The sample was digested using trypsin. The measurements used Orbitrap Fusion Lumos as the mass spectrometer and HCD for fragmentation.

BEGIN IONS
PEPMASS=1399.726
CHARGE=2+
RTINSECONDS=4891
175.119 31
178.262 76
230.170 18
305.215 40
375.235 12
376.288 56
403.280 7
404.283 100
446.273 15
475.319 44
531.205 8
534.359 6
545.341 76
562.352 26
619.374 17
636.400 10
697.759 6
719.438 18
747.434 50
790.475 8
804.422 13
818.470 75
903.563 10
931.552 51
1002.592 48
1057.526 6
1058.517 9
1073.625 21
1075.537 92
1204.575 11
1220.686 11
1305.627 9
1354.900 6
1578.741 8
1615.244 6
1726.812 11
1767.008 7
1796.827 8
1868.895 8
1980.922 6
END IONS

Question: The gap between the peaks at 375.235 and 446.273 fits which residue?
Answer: A gap of 71.038 fits alanine (A), residue mass 71.037.

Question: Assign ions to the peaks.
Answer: y(1) = 175.119; whole tag = 305.215; y(3) = 375.235; a(1) = 376.288; b(1) = 404.283; y(4) = 446.273; b(2) = 475.319; internal PSSGSD = 531.205; a(3) = 534.359; y(5) = 545.341; b(3) = 562.352; b(4) = 619.374; a(5) = 719.438; b(5) = 747.434; a(6) = 790.475; y(8) = 804.422; b(6) = 818.470; a(7) = 903.563; b(7) = 931.552; b(8) = 1002.592; y(11)-H2O = 1057.526; y(11)-NH3 = 1058.517; b(9) = 1073.625; y(11) = 1075.537; y(12) = 1204.575; b(10) = 1220.686; y(13) = 1305.627; y(15) = 1578.741

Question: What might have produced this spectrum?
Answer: [TMTpro]-VASGQALAAFC[Carbamidomethyl]LTEPSSGSDVASIR 99%

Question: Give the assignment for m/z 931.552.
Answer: Assignment for m/z 931.552: b(7), i.e. the first 7 residues (VASGQAL), charge 1+.

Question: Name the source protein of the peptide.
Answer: Very long-chain specific acyl-CoA dehydrogenase, mitochondrial (Acadvl, P50544), residues 206 to 230.

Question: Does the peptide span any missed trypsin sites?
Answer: No site was missed.

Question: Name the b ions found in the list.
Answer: b1, b2, b3, b4, b5, b6, b7, b8, b9 and b10.